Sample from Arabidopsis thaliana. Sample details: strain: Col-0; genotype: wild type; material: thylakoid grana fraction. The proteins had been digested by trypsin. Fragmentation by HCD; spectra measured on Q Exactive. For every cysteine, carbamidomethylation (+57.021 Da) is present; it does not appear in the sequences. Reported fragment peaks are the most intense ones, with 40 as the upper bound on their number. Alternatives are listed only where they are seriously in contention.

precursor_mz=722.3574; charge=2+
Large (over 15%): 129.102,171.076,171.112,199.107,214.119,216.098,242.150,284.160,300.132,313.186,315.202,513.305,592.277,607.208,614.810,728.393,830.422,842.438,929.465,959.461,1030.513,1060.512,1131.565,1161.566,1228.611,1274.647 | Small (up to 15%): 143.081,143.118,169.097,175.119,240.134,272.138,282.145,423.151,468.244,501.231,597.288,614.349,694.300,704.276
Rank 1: TNPTTSNPEVS[+27.9949]IR
Match probability: 0.85
Formula: C59H98N18O24
Error: +0.1 ppm
Backbone bonds with an ion: 7 of 12
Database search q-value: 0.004
Protein: ATP synthase subunit beta, chloroplastic (atpB, P19366)
Position in protein: 3-15
Protein's organism: Arabidopsis thaliana
Stretches of unproven order: T1-N2, P8-I12
Explained peaks:
mz,ion
175.119,y1
728.393,y6
842.438,y7
929.465,y8
1030.513,y9
1131.565,y10
1228.611,y11
614.810,y11^2
216.098,b2
501.231,PTTSN internal